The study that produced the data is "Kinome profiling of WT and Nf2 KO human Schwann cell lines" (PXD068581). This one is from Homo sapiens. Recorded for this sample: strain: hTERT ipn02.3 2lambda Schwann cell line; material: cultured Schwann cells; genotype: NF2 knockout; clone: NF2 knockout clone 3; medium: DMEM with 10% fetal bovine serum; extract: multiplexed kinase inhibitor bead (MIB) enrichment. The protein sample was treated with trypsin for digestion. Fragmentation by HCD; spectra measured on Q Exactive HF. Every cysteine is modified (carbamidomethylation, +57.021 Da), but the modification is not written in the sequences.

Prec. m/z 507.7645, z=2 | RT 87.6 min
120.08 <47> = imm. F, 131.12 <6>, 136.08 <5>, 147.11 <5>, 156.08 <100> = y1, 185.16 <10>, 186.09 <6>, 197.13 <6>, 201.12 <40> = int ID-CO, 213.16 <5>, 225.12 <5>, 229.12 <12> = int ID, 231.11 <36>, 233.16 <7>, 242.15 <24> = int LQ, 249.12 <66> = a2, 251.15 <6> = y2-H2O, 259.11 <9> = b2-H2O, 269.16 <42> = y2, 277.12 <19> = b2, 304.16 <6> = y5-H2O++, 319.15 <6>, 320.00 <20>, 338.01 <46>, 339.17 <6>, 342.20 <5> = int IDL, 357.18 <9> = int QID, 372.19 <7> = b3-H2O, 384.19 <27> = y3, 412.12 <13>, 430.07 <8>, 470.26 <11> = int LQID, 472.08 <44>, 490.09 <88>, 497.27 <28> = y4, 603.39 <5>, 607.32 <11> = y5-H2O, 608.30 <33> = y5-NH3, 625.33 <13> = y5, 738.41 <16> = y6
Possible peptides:
1. EFLQIDLH - firm
Formula: C47H71N11O14
Monoisotopic mass: 1013.5182 Da
Error: -3.7 ppm
Share of listed intensity explained: 62%
Backbone bonds with an ion: 6 of 7
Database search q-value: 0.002
Protein match: Discoidin domain-containing receptor 2 (DDR2, Q16832)
Observed mass: 1013.514 Da
Termini: one end was not made by the enzyme
Order taken from the database: E1-F2